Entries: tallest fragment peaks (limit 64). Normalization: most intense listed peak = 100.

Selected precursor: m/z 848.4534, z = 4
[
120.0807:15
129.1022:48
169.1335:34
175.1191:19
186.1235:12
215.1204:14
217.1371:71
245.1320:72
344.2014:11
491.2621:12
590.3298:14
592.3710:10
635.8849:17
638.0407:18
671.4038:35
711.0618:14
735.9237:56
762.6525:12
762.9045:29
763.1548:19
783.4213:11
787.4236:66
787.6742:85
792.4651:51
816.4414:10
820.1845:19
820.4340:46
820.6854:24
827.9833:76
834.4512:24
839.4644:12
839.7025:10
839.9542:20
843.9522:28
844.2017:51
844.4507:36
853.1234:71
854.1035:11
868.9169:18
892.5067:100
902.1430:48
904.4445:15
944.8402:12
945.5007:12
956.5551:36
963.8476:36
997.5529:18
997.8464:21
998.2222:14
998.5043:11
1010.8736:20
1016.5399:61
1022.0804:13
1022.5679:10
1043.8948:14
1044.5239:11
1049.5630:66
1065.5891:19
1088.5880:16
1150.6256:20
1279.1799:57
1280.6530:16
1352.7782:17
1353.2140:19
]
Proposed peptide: LMVGTGKFPSNESMKEALEASGAQIVTVALRR, 0.99
Modified residues: none | Molecular formula: C146H248N42O46S2 | Matched intensity: 78% | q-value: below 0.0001 | Source protein: Thiazole synthase (thiG, B2UQ18) | Taxon: Akkermansia muciniphila
Peaks accounted for:
- y17++, 892.5067
- y30++++ isotope, 787.6742
- y16++, 827.9833
- b2, 245.1320
- y24+++, 853.1234
- a2, 217.1371
- y30++++, 787.4236
- y30+++, 1049.5630
- y29+++, 1016.5399
- y24++, 1279.1799
- y14++, 735.9237
- parent-NH3++++, 844.2017
- y15++, 792.4651
- y25+++, 902.1430
- y31++++ isotope, 820.4340
- parent-NH3++++ isotope, 844.4507
- y27+++, 963.8476
- y18++, 956.5551
- y13++, 671.4038
- y29++++ isotope, 762.9045
- parent-H2O++++, 843.9522
- y31++++ 2nd isotope, 820.6854
- b8, 834.4512
- y31++++, 820.1845
- y1, 175.1191
- y29++++ 2nd isotope, 763.1548
- y20++, 1065.5891
- y18+++, 638.0407
- b16++, 868.9169
- y12++, 635.8849
- b17++, 904.4445
- imm(F), 120.0807
- y19++, 1022.0804
- y26+++, 944.8402
- y29++++, 762.6525
- internal-GK, 186.1235
- b3, 344.2014
- y11++, 592.3710
- b8-H2O, 816.4414

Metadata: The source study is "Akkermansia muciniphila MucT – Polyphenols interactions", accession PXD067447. This sample is of Akkermansia muciniphila ATCC BAA-835 origin. The sample: strain: MucT (ATCC BAA-835); material: cells; medium: basal medium; treatment: vehicle control; time: 12 h. Protease: trypsin. MS instrument: Orbitrap Exploris 480 | fragmentation: HCD.